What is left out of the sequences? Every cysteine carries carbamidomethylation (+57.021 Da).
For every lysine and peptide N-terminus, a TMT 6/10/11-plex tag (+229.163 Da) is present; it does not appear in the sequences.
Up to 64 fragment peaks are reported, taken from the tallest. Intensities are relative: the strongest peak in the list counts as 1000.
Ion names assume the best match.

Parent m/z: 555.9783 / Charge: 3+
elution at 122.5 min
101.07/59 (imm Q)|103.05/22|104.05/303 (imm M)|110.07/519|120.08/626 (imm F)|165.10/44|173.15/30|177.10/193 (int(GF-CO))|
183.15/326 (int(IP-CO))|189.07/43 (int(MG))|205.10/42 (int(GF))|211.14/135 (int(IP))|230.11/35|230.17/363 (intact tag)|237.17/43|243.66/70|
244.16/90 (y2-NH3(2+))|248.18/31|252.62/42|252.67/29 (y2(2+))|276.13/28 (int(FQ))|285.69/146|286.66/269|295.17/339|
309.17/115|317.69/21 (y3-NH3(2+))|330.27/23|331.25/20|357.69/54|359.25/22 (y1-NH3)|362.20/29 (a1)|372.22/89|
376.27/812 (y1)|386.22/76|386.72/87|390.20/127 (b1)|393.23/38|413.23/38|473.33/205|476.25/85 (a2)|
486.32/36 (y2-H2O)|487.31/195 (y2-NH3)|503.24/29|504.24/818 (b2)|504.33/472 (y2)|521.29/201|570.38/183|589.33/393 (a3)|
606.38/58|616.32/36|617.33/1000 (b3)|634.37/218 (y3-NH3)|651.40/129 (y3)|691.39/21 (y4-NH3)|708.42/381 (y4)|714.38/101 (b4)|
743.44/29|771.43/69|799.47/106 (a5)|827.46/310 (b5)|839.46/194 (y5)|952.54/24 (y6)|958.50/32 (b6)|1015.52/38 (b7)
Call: CNIPIMGFQK
Chance of being right: 0.99
Modified residues: only the fixed ones | Precursor error: -1.0 ppm | Explained intensity: 73% | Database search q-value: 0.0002 | Protein match: Lysyl oxidase homolog 2 (Loxl2, P58022) | Taxon: Mus musculus | Observed mass: 1664.913 Da

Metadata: The analysed material came from Mus musculus. The sample: material: primary lung fibroblasts; tmt channels: control, hypoosmotic, hyperosmotic, low temperature, high temperature (duplicates) mixed in one run. Digestion protease: trypsin. The instrument was Q Exactive, and the fragmentation method was HCD.